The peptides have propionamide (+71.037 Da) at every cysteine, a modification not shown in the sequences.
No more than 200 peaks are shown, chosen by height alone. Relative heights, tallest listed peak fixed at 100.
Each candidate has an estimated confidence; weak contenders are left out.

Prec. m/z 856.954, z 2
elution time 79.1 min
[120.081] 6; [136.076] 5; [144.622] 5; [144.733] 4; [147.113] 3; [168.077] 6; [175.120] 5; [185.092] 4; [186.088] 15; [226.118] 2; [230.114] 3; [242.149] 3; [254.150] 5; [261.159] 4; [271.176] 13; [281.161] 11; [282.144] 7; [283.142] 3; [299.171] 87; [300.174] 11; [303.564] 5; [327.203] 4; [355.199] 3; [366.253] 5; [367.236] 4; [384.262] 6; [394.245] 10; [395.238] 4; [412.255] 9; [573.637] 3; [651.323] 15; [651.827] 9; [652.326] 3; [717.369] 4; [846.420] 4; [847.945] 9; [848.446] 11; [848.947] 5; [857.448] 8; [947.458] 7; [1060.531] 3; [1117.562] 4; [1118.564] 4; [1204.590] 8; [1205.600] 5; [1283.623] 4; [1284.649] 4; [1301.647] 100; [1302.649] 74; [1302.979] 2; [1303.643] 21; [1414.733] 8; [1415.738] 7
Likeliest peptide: QGIIPSGLTENELWR 0.99
Bond coverage: 9 of 14
From protein: Sideroflexin-1 (SFXN1, Q5E9M8)
Species: Bos taurus
Measured neutral mass: 1711.893 Da
Residues whose order the peaks leave open: Q1-G2, T9-E10, N11-W14
Peak identities: 175.120 -> y1 | 717.369 -> y5 | 947.458 -> y7 | 1060.531 -> y8 | 1117.562 -> y9 | 1204.590 -> y10 | 1301.647 -> y11 | 651.323 -> y11 2+ | 1414.733 -> y12 | 186.088 -> b2 | 299.171 -> b3 | 412.255 -> b4 | 168.077 -> b2-H2O | 281.161 -> b3-H2O | 282.144 -> b3-NH3 | 394.245 -> b4-H2O | 271.176 -> a3 | 384.262 -> a4 | 847.945 -> p-H2O 2+ | 848.446 -> p-NH3 2+ | 185.092 -> PS internal | 355.199 -> IPSG internal | 300.174 -> b3 isotope | 651.827 -> y11 2+ isotope | 652.326 -> y11 2+ 2nd isotope | 848.947 -> p-NH3 2+ isotope | 1118.564 -> y9 isotope | 1205.600 -> y10 isotope | 1302.649 -> y11 isotope | 1303.643 -> y11 2nd isotope | 1415.738 -> y12 isotope

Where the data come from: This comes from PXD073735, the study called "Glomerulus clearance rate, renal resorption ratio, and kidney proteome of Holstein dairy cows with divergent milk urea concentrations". The sample comes from Bos taurus. Experimental condition: strain: German Holstein; material: kidney cortex and medulla; medium: total mixed ration, 15% crude protein. Peptides were produced with trypsin as the protease. Instrument = Q Exactive HF.